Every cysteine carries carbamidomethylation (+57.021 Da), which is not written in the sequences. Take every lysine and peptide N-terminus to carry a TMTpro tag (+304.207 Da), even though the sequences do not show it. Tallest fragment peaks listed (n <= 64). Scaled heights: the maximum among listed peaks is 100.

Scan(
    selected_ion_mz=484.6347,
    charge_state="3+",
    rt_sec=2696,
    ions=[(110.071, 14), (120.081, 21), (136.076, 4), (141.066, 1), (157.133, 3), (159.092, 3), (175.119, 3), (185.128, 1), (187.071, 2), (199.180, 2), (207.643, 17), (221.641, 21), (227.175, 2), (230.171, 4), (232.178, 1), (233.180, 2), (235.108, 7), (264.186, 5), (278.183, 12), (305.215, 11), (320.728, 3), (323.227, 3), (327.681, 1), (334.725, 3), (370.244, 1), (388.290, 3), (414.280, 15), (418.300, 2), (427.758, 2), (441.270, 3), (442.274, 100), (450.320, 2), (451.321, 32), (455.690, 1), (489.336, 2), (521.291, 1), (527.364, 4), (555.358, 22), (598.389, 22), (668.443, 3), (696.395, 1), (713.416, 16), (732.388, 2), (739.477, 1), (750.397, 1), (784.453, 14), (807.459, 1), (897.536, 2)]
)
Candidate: HILAN(deam)FK (0.99)
Chemical formula: C56[13C]14H112N12[15N]4O16
Mass error: +2.0 ppm
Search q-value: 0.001
Precursor neutral mass: 1450.882 Da
Stretches of unproven order: none
Ions assigned:
451.321: y1 +K
598.389: y2 +F
713.416: y3 +N(deam)
784.453: y4 +A
897.536: y5 +L
442.274: b1 +H
221.641: b1²⁺
555.358: b2 +I
278.183: b2²⁺
668.443: b3 +L
334.725: b3²⁺
739.477: b4 +A
370.244: b4²⁺
427.758: b5²⁺ +N(deam)
696.395: y3-NH3
414.280: a1
527.364: a2
157.133: LA-CO internal
185.128: LA internal
187.071: AN(deam) internal
199.180: IL-CO internal
227.175: IL internal
110.071: imm H
120.081: imm F
305.215: tag ion

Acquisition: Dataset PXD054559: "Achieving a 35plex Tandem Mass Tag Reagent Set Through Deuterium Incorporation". The sample is from Homo sapiens. Conditions of this sample: material: cells. Protein digestion was performed with trypsin. The fragmentation method was HCD.